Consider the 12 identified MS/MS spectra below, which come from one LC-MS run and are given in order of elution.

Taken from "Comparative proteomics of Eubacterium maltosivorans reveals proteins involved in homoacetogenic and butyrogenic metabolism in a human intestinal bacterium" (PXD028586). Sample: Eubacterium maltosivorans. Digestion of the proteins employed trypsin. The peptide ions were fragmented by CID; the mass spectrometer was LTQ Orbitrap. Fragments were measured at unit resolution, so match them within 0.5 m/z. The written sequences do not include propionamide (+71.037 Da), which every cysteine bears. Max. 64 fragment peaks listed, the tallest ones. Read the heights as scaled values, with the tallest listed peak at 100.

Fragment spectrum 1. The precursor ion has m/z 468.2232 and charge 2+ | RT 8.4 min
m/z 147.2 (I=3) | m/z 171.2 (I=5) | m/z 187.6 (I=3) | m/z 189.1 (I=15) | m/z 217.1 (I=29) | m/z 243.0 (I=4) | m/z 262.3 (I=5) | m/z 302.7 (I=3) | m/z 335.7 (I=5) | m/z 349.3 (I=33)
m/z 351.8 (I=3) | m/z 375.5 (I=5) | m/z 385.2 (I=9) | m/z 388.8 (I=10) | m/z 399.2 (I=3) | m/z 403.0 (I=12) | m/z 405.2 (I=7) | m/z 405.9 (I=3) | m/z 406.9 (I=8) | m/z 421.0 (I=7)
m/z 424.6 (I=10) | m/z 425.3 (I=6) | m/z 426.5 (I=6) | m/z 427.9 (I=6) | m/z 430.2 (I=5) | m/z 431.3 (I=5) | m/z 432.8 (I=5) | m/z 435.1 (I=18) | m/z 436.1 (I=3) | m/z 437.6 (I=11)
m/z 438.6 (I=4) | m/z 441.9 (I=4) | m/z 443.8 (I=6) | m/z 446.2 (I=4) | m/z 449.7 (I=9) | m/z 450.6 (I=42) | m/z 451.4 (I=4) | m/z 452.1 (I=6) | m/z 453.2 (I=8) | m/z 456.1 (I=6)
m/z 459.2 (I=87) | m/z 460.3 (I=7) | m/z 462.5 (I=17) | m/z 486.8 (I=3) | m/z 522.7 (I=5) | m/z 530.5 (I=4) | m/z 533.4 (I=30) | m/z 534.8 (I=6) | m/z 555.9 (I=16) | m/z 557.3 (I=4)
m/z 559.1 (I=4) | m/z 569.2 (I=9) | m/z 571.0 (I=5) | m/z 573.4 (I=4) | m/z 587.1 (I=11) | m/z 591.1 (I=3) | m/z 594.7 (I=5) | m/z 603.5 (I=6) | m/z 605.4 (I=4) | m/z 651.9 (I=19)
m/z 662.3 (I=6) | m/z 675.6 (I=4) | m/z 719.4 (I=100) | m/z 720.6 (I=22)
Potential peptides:
  SEGEALSSR, probability 99%
Peak annotations:
262.3 → y2
349.3 → y3
462.5 → y4
533.4 → y5
719.4 → y7
217.1 → b2
403.0 → b4
587.1 → b6
385.2 → b4-H2O
569.2 → b6-H2O
189.1 → a2
459.2 → parent-H2O++
720.6 → y7 isotope

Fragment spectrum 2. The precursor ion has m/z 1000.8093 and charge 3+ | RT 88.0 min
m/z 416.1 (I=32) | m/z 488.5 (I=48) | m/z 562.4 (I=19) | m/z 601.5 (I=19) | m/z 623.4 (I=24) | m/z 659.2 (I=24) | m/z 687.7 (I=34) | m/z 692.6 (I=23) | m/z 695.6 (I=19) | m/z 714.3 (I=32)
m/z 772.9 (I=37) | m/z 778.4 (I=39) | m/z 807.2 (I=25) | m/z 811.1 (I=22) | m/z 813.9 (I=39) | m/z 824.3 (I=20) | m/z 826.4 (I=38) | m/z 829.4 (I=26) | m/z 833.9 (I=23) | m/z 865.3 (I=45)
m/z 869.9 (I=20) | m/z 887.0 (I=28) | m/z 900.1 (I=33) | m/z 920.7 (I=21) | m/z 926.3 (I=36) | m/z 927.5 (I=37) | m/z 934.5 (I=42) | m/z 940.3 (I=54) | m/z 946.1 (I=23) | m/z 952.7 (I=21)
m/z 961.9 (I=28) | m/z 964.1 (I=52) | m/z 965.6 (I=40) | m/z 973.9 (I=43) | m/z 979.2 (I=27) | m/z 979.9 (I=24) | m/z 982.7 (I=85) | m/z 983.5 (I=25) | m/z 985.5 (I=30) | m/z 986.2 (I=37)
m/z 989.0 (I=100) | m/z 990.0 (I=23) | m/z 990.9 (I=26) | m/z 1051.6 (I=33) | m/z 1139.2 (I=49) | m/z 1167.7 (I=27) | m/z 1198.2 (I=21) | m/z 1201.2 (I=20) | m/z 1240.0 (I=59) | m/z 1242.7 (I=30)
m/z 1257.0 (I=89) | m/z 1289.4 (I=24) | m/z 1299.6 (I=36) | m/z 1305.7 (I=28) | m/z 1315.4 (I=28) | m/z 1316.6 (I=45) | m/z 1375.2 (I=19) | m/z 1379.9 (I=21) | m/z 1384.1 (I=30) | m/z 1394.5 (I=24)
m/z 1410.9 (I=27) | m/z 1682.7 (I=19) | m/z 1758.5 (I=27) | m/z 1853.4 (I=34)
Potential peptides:
  M(+15.99)SATTTQQVSNKYNNPEFNDLINQAR, probability 90%
Peak annotations:
488.5 → y4
714.3 → y6
829.4 → y7
1316.6 → y11
772.9 → y13++
1384.1 → y24++
865.3 → b8
1051.6 → b10
1257.0 → b22++
833.9 → b15-H2O++
601.5 → y5 or y10-H2O++

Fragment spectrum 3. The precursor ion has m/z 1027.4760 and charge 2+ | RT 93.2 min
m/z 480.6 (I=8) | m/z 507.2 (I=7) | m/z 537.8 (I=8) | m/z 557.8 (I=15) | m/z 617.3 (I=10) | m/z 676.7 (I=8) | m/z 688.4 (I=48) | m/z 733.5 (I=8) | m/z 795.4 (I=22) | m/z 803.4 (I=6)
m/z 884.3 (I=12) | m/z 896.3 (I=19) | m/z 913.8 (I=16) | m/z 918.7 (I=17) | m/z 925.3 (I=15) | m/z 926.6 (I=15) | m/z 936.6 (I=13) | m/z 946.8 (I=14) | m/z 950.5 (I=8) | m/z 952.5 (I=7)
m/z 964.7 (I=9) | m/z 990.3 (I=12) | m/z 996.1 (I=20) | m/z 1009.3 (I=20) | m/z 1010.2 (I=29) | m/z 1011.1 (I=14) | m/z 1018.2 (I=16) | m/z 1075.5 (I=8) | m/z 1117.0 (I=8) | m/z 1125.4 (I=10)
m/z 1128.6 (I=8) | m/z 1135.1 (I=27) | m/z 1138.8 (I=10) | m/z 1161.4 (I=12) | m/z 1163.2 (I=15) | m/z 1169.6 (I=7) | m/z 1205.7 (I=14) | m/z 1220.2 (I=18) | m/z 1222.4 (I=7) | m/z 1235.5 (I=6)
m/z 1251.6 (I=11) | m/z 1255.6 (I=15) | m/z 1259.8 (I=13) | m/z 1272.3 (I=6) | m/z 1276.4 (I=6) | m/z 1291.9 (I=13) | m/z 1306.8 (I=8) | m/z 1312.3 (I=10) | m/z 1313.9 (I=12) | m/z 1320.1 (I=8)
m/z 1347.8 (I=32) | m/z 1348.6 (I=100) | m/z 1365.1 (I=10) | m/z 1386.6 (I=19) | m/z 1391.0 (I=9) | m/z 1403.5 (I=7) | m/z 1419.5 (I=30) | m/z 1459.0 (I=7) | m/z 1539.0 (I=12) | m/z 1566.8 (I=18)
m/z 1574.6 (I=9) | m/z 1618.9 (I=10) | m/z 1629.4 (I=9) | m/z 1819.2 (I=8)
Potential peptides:
  LTDGTFAPLNNDAEDSFAR, probability 90%
Peak annotations:
795.4 → y7
1251.6 → y11
1348.6 → y12
1419.5 → y13
1566.8 → y14
803.4 → b8
1259.8 → b12
1574.6 → b15
617.3 → b6-H2O
688.4 → b7-H2O

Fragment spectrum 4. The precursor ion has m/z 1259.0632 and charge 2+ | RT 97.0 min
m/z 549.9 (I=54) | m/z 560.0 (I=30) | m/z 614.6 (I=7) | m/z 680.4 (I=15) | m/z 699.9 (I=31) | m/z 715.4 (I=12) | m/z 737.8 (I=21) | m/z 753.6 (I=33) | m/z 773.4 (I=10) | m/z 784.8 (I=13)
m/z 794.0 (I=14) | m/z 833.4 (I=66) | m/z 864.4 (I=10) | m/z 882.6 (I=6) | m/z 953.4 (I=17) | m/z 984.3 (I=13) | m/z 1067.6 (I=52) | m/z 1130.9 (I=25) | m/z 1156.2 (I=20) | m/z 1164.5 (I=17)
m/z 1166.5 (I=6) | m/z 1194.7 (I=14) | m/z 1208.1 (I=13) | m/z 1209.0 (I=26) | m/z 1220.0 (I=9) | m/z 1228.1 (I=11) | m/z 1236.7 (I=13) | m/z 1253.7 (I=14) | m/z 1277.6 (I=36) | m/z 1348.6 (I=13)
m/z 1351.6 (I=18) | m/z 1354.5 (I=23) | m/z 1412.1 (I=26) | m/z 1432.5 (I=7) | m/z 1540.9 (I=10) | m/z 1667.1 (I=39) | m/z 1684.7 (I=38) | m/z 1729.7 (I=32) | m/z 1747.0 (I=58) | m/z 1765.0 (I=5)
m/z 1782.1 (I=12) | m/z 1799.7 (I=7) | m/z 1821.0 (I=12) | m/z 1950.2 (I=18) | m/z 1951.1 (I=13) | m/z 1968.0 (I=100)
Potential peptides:
  IGTYDPADGSWTSVNAEGFSGTER, probability 90%
Peak annotations:
753.6 → y7
882.6 → y8
953.4 → y9
1067.6 → y10
1166.5 → y11
1253.7 → y12
1354.5 → y13
1540.9 → y14
1684.7 → y16
1799.7 → y17
1968.0 → y19
984.3 → y19++
833.4 → b8
1351.6 → b13
1765.0 → b17
864.4 → y8-H2O
1432.5 → b14-H2O
1236.7 → y12-NH3 or a12

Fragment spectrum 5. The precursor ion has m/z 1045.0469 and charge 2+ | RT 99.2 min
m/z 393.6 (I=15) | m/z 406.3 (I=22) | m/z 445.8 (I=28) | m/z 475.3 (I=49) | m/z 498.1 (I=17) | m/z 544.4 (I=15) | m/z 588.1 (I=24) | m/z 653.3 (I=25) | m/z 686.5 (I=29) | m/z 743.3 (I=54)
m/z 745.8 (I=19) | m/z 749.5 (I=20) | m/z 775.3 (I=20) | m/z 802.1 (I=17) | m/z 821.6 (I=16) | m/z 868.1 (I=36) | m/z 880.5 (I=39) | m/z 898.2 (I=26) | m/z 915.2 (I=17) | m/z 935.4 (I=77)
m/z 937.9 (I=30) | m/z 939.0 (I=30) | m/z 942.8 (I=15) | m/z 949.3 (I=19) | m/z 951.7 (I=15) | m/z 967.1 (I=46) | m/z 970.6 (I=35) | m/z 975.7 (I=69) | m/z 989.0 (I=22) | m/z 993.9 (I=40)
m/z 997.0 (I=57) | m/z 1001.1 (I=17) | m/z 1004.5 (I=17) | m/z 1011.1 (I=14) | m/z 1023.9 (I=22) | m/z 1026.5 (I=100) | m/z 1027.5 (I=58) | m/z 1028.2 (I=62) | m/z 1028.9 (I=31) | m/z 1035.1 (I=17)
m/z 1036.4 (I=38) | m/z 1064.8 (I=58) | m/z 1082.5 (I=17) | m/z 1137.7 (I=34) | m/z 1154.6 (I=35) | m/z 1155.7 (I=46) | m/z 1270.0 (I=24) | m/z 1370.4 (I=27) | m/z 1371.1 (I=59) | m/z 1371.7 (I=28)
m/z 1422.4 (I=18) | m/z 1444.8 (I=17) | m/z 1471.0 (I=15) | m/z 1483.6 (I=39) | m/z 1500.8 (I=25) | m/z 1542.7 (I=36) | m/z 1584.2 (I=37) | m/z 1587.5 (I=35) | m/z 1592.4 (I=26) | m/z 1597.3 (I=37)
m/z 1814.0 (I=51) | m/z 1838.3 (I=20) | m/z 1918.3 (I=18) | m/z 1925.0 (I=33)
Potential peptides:
  TIDYILTDKPVGQFYTSK, probability 99%
Peak annotations:
498.1 → y4
1026.5 → y9
1154.6 → y10
1483.6 → y13
880.5 → y15++
937.9 → y16++
935.4 → b8
1444.8 → b13
475.3 → b4-H2O
588.1 → b5-H2O
1925.0 → b17-H2O
1036.4 → parent-H2O++
1027.5 → y9 isotope

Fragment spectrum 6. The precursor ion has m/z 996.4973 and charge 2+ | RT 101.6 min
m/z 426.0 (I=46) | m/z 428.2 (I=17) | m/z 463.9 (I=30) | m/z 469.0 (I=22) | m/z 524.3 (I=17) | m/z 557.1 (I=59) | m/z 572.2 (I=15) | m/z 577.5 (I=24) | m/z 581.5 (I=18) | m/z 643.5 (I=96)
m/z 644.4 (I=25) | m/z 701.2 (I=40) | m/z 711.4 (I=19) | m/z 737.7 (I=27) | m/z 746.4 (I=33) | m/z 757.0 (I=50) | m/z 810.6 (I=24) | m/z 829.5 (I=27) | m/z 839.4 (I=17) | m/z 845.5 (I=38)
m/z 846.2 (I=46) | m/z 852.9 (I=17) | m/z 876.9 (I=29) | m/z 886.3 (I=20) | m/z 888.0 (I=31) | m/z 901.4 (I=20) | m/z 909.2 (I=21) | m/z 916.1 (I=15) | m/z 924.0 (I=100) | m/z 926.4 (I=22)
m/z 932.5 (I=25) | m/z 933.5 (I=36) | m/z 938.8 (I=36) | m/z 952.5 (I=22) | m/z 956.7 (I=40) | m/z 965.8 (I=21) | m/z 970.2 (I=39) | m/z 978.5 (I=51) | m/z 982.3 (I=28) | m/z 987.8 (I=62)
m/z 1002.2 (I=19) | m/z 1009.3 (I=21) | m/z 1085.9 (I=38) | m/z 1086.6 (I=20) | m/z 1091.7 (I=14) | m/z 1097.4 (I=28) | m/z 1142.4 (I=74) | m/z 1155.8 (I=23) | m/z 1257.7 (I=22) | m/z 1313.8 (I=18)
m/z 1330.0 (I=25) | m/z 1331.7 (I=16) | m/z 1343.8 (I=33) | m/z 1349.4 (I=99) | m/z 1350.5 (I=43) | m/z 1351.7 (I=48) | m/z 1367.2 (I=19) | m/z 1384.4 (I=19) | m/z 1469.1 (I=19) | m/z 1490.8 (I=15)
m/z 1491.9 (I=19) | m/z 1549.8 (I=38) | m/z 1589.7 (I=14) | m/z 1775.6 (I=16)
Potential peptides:
  CLVDAYGDVVKDPAAWAK, probability 90%
Peak annotations:
643.5 → y6
886.3 → y8
1490.8 → y14
746.4 → y14++
852.9 → y16++
1349.4 → b12
888.0 → b16++
1331.7 → b12-H2O
987.8 → parent-H2O++
644.4 → y6 isotope
1350.5 → b12 isotope

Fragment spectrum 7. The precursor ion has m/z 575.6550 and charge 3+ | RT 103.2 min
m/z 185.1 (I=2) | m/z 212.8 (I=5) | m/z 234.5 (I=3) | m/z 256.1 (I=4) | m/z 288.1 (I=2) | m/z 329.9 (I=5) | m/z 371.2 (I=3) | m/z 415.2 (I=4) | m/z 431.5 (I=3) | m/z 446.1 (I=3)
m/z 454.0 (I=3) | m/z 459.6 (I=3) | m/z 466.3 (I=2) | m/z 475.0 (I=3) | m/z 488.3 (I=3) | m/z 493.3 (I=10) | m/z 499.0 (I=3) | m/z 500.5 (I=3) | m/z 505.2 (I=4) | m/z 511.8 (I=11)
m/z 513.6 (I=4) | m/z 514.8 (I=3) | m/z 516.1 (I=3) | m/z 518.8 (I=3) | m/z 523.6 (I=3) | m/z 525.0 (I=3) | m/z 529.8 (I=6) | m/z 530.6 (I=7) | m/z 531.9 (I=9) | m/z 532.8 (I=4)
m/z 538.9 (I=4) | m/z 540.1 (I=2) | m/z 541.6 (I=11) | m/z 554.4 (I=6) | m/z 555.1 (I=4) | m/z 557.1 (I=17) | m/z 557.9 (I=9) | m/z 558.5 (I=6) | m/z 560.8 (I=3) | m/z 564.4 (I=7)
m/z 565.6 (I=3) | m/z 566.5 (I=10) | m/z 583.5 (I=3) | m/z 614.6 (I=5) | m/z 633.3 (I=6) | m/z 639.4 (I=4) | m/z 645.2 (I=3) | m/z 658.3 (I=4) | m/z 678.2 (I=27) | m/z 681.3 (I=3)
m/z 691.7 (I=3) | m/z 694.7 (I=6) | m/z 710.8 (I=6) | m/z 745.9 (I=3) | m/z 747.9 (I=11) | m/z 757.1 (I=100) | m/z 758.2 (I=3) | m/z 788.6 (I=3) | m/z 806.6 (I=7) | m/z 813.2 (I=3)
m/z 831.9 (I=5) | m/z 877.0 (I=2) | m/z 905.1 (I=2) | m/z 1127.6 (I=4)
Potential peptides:
  LVGTPLDREVIDELR, probability 98%
Peak annotations:
288.1 → y2
678.2 → y11++
757.1 → y13++
806.6 → y14++
371.2 → b4
747.9 → y13-H2O++
531.9 → b10-H2O++

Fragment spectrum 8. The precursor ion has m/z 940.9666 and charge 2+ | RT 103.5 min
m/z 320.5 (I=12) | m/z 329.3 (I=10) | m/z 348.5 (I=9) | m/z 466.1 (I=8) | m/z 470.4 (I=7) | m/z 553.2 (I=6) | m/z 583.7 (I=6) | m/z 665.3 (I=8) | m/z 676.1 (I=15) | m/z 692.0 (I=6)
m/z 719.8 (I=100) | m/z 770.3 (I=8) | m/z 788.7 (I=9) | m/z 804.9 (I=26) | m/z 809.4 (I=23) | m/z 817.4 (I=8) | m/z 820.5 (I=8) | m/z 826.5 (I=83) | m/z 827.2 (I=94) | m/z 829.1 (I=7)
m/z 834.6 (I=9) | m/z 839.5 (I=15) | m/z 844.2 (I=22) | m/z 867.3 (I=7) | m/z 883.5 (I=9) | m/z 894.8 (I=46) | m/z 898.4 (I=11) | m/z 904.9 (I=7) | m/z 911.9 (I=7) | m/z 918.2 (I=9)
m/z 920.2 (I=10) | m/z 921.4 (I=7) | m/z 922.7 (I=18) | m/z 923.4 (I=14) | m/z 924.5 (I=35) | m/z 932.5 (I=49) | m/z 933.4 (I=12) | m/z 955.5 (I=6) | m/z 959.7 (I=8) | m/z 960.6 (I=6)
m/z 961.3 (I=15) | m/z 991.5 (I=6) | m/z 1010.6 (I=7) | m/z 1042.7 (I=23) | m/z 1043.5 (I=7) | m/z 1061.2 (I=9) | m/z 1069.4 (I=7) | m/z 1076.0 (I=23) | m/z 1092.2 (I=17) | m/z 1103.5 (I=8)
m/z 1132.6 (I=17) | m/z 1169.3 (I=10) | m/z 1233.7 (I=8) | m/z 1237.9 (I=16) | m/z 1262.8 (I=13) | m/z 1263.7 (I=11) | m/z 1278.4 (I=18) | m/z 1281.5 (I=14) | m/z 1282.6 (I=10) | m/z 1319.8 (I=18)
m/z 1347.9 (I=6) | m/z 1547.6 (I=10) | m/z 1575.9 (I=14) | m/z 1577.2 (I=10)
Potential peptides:
  NDVDRIVTEYGIAEMR, probability 99%
Peak annotations:
839.5 → y7
1069.4 → y9
719.8 → y12++
826.5 → y14++
329.3 → b3
1042.7 → b9
1262.8 → b11
1575.9 → b14
788.7 → b14++
817.4 → y14-H2O++
1347.9 → a12
932.5 → parent-H2O++
1043.5 → b9 isotope
1263.7 → b11 isotope

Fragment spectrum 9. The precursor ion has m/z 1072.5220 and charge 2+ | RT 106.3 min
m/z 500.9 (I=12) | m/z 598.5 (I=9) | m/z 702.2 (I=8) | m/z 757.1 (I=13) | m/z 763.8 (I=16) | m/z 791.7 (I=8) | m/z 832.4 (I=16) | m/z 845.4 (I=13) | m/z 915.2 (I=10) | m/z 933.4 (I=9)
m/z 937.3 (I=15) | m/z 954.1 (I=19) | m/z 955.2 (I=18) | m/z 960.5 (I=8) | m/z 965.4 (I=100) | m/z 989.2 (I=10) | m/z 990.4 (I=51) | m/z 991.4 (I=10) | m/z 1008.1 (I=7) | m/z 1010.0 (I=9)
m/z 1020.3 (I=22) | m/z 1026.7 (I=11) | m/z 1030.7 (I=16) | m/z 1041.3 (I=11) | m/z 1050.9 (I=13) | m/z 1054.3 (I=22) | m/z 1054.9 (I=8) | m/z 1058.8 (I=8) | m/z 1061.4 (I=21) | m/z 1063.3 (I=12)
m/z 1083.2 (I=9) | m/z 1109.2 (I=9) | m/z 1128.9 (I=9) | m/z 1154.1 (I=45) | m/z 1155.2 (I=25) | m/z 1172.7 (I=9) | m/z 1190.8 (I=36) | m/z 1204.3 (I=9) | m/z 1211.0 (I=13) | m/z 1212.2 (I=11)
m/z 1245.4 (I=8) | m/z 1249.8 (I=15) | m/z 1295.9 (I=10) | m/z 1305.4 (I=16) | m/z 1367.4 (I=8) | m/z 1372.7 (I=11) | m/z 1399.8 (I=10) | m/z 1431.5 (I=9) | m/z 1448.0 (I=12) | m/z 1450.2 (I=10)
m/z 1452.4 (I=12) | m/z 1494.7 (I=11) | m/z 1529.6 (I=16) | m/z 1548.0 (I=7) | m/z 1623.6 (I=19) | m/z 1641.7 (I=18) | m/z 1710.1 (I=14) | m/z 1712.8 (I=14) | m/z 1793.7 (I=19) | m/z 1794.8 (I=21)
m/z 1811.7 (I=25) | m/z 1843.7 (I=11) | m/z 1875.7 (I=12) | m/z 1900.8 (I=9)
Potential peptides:
  AEYAYDQLEAGTSLEAVVSK, probability 99%
Peak annotations:
832.4 → y8
933.4 → y9
990.4 → y10
1061.4 → y11
1190.8 → y12
1431.5 → y14
954.1 → b8
1083.2 → b9
1641.7 → b15
1712.8 → b16
1811.7 → b17
937.3 → b8-NH3
1494.7 → b14-H2O
1623.6 → b15-H2O
1793.7 → b17-H2O
1063.3 → parent-H2O++
991.4 → y10 isotope
1794.8 → b17-H2O isotope

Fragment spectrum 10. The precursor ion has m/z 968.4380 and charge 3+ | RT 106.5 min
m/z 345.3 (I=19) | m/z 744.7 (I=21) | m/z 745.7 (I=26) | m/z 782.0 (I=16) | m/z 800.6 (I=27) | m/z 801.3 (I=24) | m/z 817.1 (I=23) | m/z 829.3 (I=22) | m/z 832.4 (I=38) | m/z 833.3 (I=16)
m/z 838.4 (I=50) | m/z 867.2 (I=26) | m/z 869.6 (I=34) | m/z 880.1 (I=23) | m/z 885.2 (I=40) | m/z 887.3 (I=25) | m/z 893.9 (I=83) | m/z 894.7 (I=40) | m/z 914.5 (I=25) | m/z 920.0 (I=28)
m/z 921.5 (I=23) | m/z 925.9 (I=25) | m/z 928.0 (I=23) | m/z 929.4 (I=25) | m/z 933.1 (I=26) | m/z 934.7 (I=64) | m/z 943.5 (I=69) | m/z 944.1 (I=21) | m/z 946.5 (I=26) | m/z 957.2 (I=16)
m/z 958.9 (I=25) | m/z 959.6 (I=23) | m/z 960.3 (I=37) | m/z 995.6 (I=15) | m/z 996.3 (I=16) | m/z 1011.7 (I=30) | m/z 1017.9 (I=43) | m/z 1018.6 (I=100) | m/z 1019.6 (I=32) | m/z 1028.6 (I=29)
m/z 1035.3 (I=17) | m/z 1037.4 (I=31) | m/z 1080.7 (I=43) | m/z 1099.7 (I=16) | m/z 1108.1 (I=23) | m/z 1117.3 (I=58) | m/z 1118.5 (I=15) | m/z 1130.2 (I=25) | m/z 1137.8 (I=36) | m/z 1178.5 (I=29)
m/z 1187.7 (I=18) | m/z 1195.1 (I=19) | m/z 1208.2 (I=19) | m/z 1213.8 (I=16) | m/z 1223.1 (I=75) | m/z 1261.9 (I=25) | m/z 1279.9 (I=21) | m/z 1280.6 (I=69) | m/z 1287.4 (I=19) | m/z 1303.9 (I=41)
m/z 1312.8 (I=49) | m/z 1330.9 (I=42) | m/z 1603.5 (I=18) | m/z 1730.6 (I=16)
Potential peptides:
  IEHGQSYVGAEEDGQWVWSDVADTPK, probability 90%
Peak annotations:
345.3 → y3
832.4 → y8
1018.6 → y9
1117.3 → y10
1303.9 → y11
867.2 → y15++
995.6 → y18++
914.5 → b8
801.3 → b15++
893.9 → b16++
943.5 → b17++
1137.8 → b20++
1279.9 → b23++
1330.9 → b24++
1099.7 → y10-H2O
885.2 → b16-H2O++
934.7 → b17-H2O++
1213.8 → b22-H2O++
833.3 → y8 isotope
1019.6 → y9 isotope
1118.5 → y10 isotope

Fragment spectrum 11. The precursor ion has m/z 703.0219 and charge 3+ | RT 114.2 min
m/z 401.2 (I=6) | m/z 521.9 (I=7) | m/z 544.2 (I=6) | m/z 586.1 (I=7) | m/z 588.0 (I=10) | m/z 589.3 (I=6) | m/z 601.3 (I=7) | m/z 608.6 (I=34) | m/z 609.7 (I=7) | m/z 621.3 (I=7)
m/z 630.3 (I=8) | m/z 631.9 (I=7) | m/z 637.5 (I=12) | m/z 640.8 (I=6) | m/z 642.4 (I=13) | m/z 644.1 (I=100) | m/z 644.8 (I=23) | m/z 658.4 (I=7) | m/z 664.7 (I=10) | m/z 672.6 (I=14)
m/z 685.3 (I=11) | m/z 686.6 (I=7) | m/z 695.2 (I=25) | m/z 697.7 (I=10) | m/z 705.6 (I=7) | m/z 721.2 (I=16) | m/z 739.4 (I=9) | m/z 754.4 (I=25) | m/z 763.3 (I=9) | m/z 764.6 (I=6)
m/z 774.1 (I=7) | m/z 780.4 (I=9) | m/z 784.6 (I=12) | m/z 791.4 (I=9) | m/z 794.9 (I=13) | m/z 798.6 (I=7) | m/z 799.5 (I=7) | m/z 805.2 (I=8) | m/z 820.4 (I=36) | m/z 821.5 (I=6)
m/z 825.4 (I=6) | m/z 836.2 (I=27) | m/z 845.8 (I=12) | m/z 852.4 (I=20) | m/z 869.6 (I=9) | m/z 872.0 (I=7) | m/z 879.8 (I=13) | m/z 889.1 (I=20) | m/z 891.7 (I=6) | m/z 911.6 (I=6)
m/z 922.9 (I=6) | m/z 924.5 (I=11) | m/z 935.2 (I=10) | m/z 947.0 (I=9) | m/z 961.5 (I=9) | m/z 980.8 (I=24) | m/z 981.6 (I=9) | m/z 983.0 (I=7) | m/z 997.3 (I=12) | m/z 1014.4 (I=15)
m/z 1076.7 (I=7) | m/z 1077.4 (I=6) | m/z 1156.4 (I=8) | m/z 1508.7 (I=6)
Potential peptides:
  GLQDCMVEGVLAGYPVTGVK, probability 90%
Peak annotations:
763.3 → y7
820.4 → y8
891.7 → y9
695.2 → y14++
588.0 → b5
608.6 → b11++
644.1 → b12++
754.4 → b14++
852.4 → b16++
980.8 → b19++
821.5 → y8 isotope

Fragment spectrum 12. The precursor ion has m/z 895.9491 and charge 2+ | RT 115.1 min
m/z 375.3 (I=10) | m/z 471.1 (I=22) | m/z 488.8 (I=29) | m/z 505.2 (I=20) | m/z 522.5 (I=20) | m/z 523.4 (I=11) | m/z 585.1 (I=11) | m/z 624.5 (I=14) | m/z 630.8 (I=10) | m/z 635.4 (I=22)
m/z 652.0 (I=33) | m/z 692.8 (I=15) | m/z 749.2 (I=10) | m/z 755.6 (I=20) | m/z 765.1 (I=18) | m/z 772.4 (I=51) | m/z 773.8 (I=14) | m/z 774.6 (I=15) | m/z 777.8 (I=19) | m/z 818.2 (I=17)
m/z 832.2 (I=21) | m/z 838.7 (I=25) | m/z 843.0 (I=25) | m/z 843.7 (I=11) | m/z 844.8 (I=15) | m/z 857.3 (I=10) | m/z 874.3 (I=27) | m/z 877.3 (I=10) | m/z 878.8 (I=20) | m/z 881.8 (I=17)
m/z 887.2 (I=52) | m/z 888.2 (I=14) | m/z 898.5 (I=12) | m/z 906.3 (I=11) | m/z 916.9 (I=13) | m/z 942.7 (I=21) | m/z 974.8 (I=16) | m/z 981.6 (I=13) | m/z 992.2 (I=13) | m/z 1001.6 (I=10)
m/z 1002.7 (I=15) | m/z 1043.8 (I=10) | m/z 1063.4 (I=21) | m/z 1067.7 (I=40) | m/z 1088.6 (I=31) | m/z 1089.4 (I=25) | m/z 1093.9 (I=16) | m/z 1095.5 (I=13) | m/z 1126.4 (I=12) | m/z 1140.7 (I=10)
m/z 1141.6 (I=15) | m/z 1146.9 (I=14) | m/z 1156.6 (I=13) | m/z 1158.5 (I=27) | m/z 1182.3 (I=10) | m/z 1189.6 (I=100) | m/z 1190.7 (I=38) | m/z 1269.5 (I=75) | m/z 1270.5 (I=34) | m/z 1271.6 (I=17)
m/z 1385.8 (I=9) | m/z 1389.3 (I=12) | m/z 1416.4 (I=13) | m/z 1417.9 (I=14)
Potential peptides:
  MIEDITNMAHIFTVR, probability 99%
Peak annotations:
375.3 → y3
635.4 → y5
772.4 → y6
1088.6 → y9
1189.6 → y10
652.0 → y11++
773.8 → y13++
1156.6 → b10
1269.5 → b11
505.2 → y4-NH3
471.1 → b4-H2O
887.2 → parent-H2O++
1089.4 → y9 isotope
1190.7 → y10 isotope
1270.5 → b11 isotope